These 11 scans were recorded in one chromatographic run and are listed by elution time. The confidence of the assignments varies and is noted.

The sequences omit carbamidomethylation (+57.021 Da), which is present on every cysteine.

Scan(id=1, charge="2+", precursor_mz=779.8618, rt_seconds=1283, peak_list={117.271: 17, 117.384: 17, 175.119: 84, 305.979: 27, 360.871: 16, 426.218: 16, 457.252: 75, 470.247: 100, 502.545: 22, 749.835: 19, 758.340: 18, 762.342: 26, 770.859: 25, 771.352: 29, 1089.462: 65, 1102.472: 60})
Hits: {"ATQRPPYCDGTHR": "90%"}
What each peak is: 175.119 y_1, 470.247 y_4, 1102.472 y_9, 457.252 b_4, 770.859 p-H2O(2+), 771.352 p-NH3(2+)

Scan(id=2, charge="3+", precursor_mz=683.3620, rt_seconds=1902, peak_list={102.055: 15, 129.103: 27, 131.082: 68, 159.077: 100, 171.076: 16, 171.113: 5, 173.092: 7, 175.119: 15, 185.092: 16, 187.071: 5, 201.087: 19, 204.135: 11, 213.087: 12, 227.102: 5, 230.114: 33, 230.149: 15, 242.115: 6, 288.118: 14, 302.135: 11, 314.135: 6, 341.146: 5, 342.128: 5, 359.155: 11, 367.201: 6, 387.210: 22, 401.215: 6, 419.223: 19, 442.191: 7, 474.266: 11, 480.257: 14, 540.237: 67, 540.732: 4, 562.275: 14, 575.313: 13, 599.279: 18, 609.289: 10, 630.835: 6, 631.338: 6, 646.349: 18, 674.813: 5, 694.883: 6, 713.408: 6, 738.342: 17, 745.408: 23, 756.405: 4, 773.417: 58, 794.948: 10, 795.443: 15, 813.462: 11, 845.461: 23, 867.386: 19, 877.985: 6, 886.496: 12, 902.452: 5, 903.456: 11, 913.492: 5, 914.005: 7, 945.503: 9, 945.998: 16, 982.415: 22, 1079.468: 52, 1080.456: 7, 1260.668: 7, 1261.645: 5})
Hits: {"SAAETVTKGGIM[+15.9949]LPEKSQGK": "99%"}
What each peak is: 204.135 y_2, 419.223 y_4, 773.417 y_7, 387.210 y_7(2+), 886.496 y_8, 1260.668 y_12, 630.835 y_12(2+), 694.883 y_13(2+), 745.408 y_14(2+), 794.948 y_15(2+), 845.461 y_16(2+), 945.503 y_18(2+), 159.077 b_2, 230.114 b_3, 359.155 b_4, 902.452 b_10, 129.103 y_1-H2O, 401.215 y_4-H2O, 713.408 y_14-CH4SO(2+), 813.462 y_16-CH4SO(2+), 341.146 b_4-H2O, 442.191 b_5-H2O, 131.082 a_2, 171.113 internal GI, 173.092 internal AE-CO, 201.087 internal AE, 227.102 internal PE, 230.149 internal TK, 302.135 internal AET, 102.055 imm E, 631.338 y_12(2+) isotope, 795.443 y_15(2+) isotope, 945.998 y_18(2+) isotope

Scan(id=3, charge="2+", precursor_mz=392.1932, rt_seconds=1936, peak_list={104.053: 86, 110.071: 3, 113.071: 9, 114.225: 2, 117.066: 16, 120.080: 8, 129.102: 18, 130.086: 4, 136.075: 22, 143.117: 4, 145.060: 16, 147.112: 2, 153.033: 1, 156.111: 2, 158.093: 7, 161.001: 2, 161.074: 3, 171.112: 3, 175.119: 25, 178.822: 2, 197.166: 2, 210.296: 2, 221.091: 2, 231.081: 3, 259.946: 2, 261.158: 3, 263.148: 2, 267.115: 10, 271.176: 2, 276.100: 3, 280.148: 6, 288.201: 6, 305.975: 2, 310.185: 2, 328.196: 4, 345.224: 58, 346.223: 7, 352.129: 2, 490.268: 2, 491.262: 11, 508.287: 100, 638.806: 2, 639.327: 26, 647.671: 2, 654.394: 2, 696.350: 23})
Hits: {"SGMYGIR": "99%"}
What each peak is: 175.119 y_1, 288.201 y_2, 345.224 y_3, 508.287 y_4, 639.327 y_5, 696.350 y_6, 145.060 b_2, 276.100 b_3, 158.093 y_1-NH3, 271.176 y_2-NH3, 328.196 y_3-NH3, 491.262 y_4-NH3, 117.066 a_2, 143.117 internal GI-CO, 171.112 internal GI, 221.091 internal YG, 352.129 internal GMY, 104.053 imm M, 136.075 imm Y

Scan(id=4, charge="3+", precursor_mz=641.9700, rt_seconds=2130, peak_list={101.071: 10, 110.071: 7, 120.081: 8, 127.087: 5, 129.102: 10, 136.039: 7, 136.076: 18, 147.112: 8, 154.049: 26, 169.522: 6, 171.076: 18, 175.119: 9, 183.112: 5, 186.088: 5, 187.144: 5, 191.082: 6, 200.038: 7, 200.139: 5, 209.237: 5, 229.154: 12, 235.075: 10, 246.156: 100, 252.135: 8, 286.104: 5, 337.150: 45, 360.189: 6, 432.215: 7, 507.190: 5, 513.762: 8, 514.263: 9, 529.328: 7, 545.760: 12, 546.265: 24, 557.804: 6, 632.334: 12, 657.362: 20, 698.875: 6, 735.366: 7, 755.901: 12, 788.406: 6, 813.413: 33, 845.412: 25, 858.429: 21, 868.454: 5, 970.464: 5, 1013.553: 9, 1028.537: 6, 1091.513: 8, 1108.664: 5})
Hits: {"SM[+15.9949]DNM[+15.9949]TVRVPETVADAR": "90%"}
What each peak is: 175.119 y_1, 246.156 y_2, 432.215 y_4, 632.334 y_6, 858.429 y_8, 657.362 y_12(2+), 845.412 y_15(2+), 235.075 b_2, 514.263 y_5-NH3, 813.413 y_15-CH4SO(2+), 171.076 b_2-CH4SO, 286.104 b_3-CH4SO

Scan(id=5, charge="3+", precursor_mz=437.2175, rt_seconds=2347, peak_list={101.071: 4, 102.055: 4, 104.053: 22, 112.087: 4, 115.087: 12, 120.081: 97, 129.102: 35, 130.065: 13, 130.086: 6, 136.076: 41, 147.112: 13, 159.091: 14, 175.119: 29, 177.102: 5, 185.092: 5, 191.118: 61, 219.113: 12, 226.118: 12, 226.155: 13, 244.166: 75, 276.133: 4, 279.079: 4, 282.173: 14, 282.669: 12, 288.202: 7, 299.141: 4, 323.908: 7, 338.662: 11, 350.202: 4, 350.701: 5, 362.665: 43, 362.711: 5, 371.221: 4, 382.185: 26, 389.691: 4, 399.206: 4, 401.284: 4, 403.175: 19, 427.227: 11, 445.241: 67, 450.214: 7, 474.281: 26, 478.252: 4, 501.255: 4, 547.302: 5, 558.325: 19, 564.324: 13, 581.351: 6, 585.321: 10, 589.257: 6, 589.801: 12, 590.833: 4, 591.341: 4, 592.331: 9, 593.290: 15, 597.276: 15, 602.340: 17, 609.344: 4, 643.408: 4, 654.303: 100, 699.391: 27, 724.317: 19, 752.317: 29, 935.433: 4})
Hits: {"MDRWYLGGSPK": "99%"}
What each peak is: 147.112 y_1, 244.166 y_2, 445.241 y_5, 558.325 y_6, 589.801 y_10(2+), 403.175 b_3, 589.257 b_4, 752.317 b_5, 129.102 y_1-H2O, 130.086 y_1-NH3, 226.155 y_2-H2O, 427.227 y_5-H2O, 104.053 imm M, 112.087 imm R-NH3, 136.076 imm Y, 159.091 imm W

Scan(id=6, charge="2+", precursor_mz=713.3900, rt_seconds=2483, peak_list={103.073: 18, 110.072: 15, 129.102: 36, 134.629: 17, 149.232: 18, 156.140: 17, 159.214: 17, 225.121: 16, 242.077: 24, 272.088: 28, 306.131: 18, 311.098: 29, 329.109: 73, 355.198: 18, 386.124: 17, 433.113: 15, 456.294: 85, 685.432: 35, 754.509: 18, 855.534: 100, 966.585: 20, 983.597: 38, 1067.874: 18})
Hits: {"GGDNVQVAVVPKDK": "60%"}
What each peak is: 685.432 y_6, 855.534 y_8, 983.597 y_9, 129.102 y_1-H2O

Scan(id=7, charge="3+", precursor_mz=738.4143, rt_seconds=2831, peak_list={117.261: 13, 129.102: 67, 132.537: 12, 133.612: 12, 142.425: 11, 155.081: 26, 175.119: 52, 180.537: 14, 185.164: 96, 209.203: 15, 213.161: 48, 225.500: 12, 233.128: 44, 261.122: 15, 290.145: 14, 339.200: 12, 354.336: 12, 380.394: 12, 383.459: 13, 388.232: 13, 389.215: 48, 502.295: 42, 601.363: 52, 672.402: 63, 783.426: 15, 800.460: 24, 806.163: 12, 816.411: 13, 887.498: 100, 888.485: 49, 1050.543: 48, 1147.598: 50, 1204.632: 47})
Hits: {"VISTAKAPGAIGPYSQAVLVDR": "99%"}
What each peak is: 175.119 y_1, 290.145 y_2, 389.215 y_3, 502.295 y_4, 601.363 y_5, 672.402 y_6, 800.460 y_7, 887.498 y_8, 1050.543 y_9, 1147.598 y_10, 1204.632 y_11, 213.161 b_2, 783.426 y_7-NH3, 185.164 a_2, 155.081 internal PG, 233.128 internal PY-CO, 261.122 internal PY, 339.200 internal PGAI

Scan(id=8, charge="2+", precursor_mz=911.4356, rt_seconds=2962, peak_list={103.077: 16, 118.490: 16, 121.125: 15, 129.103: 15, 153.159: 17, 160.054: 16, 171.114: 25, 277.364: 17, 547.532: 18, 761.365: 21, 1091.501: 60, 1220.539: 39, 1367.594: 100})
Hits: {"AVGNIFENTDQESLER": "90%"}
What each peak is: 761.365 y_6, 1091.501 y_9, 1220.539 y_10, 1367.594 y_11, 171.114 b_2

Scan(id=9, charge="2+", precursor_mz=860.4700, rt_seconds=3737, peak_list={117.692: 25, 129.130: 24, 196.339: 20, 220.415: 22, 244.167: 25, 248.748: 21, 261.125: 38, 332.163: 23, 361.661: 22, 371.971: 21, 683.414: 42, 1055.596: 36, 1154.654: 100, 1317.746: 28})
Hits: {"LM[+15.9949]AAYVQLMPALVQR": "90%"}
What each peak is: 683.414 y_6, 1055.596 y_9, 1154.654 y_10, 1317.746 y_11, 261.125 b_2, 332.163 b_3

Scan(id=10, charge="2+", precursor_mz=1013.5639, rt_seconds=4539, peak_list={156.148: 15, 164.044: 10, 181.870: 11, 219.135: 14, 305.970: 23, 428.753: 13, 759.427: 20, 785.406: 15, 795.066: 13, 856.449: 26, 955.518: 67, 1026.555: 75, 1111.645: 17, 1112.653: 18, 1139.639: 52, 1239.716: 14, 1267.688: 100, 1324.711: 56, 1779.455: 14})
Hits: {"GSRIEIEAVAIQGPLTTASL": "90%"}
What each peak is: 219.135 y_2, 759.427 y_8, 785.406 b_7, 856.449 b_8, 955.518 b_9, 1026.555 b_10, 1139.639 b_11, 1267.688 b_12, 1324.711 b_13, 1111.645 a_11, 1112.653 a_11 isotope

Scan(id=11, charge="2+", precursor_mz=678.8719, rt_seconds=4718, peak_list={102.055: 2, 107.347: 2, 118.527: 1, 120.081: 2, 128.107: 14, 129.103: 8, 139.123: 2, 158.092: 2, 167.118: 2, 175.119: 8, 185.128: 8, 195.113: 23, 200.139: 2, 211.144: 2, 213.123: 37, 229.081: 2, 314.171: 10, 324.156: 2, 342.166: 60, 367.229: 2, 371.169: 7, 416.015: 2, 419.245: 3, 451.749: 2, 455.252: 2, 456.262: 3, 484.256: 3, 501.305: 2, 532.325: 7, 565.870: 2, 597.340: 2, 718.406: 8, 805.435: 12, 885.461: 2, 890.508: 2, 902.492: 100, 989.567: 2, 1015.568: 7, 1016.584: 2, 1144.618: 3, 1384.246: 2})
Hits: {"[+42.0106]-ADILLREEDLK": "80%"}
What each peak is: 902.492 y_7, 451.749 y_7(2+), 1015.568 y_8, 229.081 b_2, 342.166 b_3, 455.252 b_4, 129.103 y_1-H2O, 885.461 y_7-NH3, 324.156 b_3-H2O, 314.171 a_3, 102.055 imm E

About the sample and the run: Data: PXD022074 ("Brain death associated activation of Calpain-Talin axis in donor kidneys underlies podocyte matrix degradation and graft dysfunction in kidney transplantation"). Species: Homo sapiens. Conditions of this sample: run type: fraction series; material: kidney cortex biopsy, pooled; fraction: gel slice 23. The digesting enzyme was trypsin. Note that the instrument was Q Exactive HF.